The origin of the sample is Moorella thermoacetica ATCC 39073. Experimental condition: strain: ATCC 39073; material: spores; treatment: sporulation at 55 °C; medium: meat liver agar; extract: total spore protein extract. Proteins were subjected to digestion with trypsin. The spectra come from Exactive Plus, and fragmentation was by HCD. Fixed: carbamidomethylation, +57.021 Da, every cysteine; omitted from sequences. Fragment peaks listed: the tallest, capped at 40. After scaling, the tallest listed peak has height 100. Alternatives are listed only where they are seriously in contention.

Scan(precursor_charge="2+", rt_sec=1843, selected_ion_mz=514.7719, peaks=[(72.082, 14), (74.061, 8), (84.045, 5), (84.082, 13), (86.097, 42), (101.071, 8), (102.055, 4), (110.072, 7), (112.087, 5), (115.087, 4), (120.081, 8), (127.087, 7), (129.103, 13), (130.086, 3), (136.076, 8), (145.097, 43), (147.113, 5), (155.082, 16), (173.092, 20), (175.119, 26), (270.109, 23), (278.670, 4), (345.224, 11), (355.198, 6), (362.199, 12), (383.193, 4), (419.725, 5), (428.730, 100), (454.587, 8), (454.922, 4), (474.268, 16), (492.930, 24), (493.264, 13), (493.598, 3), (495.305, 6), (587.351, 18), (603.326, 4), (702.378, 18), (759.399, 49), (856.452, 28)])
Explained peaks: 175.119 (y1), 345.224 (y3), 474.268 (y4), 587.351 (y5), 702.378 (y6), 759.399 (y7), 856.452 (y8), 428.730 (y8++), 173.092 (b2), 419.725 (y8-H2O++), 155.082 (b2-H2O), 74.061 (a1), 145.097 (a2), 270.109 (int. PGD), 383.193 (int. PGDL), 72.082 (imm V), 84.045 (imm E-H2O), 86.097 (imm L/I), 102.055 (imm E), 112.087 (imm R-NH3)
Interpretation: TAPGDLEAVR
Certainty: 99%
PTMs: none
Formula: C43H73N13O16
Monoisotopic mass: 1027.5298 Da
Matched intensity: 74%
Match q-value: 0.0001
Observed mass: 1027.529 Da
Order not shown by the fragments: T1-A2, A8-V9